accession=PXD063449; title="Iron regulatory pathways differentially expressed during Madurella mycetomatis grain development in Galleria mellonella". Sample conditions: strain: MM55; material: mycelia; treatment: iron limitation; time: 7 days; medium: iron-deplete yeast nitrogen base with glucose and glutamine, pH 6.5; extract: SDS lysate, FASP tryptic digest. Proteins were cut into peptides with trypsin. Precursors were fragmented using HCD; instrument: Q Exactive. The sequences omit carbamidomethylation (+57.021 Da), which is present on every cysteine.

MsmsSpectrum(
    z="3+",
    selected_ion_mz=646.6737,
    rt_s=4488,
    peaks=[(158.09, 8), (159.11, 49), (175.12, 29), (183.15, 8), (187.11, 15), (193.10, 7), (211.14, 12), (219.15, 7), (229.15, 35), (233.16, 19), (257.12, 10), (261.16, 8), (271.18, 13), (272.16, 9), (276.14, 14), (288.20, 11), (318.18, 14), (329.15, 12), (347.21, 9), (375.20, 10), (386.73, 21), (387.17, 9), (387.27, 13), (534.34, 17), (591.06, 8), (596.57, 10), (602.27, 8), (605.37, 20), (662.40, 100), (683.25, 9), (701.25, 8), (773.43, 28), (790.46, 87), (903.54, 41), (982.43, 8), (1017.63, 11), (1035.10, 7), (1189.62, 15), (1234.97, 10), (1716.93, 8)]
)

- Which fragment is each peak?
  158.09  y1-NH3
159.11  a2
175.12  y1
187.11  b2
257.12  QGA internal
271.18  y2-NH3
276.14  GAF internal
288.20  y2
318.18  AFV internal
375.20  GAFV internal
387.27  y3
534.34  y4
605.37  y5
662.40  y6
773.43  y7-NH3
790.46  y7
903.54  y8

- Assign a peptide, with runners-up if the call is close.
  SVFGTNNDSIIQGAFVIR
Confidence: 99%
Also possible: none